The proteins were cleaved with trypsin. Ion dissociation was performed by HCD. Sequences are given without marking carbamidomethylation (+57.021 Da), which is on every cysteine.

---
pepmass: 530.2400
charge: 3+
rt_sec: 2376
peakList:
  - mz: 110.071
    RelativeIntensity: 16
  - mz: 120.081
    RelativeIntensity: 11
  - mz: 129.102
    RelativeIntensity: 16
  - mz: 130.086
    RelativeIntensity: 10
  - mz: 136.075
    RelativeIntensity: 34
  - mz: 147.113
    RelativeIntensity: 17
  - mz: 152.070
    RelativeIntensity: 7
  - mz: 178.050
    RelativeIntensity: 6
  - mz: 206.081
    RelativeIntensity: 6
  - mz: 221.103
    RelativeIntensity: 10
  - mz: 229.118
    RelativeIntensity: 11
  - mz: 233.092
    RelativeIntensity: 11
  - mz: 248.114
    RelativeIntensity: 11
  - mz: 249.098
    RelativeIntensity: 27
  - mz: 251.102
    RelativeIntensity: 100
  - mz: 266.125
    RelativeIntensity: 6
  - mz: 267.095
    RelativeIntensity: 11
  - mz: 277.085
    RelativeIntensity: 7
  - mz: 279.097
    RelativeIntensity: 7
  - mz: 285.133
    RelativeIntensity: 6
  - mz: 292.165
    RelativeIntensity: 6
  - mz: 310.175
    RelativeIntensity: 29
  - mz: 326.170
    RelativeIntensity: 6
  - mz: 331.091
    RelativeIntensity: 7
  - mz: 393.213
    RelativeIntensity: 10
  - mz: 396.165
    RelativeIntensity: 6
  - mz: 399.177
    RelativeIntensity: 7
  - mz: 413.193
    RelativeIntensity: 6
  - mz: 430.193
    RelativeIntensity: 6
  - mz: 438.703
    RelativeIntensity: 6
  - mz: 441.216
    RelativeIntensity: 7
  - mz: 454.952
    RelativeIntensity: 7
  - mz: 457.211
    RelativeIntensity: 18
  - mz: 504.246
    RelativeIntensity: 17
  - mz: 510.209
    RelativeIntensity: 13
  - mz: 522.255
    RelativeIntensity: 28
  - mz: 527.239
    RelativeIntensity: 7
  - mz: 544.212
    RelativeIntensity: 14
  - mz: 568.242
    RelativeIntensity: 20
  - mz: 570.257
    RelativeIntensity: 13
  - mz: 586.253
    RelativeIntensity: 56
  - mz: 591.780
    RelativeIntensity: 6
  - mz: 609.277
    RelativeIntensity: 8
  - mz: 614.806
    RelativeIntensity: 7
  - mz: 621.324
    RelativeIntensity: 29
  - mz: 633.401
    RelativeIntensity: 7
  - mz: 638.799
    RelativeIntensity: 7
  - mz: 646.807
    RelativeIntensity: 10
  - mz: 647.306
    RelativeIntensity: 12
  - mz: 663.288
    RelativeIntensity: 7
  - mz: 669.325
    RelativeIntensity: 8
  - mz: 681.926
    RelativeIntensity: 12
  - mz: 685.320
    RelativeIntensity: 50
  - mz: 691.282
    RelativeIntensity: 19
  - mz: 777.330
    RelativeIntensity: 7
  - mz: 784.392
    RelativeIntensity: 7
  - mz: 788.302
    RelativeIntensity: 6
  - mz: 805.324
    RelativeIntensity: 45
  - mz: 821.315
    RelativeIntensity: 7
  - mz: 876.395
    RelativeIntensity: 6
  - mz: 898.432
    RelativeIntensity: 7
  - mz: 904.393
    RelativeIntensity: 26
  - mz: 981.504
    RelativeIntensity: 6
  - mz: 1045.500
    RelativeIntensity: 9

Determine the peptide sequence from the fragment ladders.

Neutral mass 1587.698 Da (precursor m/z 530.2400, 3+).

The y ladder begins at 19.018 (water plus a proton) and is read from the C-terminus:
y1 147.113: +128.095 = K
y2 310.175: +163.062 = Y
y3 457.211: +147.036 = M(+15.99)
y4 586.253: +129.042 = E
y5 685.320: +99.067 = V
y6 784.392: +99.072 = V
y7 898.432: +114.040 = N
y8 1045.500: +147.068 = F
From the last y ion to the whole peptide (MH+): 543.21 = a gap that this step does not resolve

b series, read from the N-terminus, beginning at a proton (1.007):
b2 279.097: +278.090 = a gap that could be D + Y, or F + M, or M + M(+15.99)
b4 544.212: +265.115 = a gap that could be H + Q
b5 691.282: +147.070 = F
b6 805.324: +114.042 = N
b7 904.393: +99.069 = V

Sequence with mass gaps: [278.090][265.115]FNVVEM[Oxidation]YK.

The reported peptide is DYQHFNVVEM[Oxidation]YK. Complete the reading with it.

DY weighs 278.090, for the gap of 278.090.
QH weighs 265.117, for the gap of 265.115.
Calculated mass 1587.703 Da; observed 1587.698 Da.

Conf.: 99%
Peaks accounted for: 110.071: Imm-H | 120.081: Imm-F | 129.102: y1-18 | 130.086: y1-17 | 136.075: Imm-Y | 147.113: y1 | 229.118: VE internal | 251.102: a2 | 266.125: QH internal | 277.085: EM[Oxidation] internal | 279.097: b2 | 285.133: HF internal | 292.165: y2-18 | 310.175: y2 | 393.213: y3-64 | 399.177: HFN internal | 413.193: QHF internal | 457.211: y3 | 522.255: y4-64 | 544.212: b4 | 568.242: y4-18 | 586.253: y4 | 591.780: y9^2 | 621.324: y5-64 | 646.807: y10-18^2 | 647.306: y10-18^2 iso1 | 663.288: a5 | 685.320: y5 | 691.282: b5 | 777.330: a6 | 784.392: y6 | 788.302: b6-17 | 805.324: b6 | 876.395: a7 | 898.432: y7 | 904.393: b7 | 981.504: y8-64 | 1045.500: y8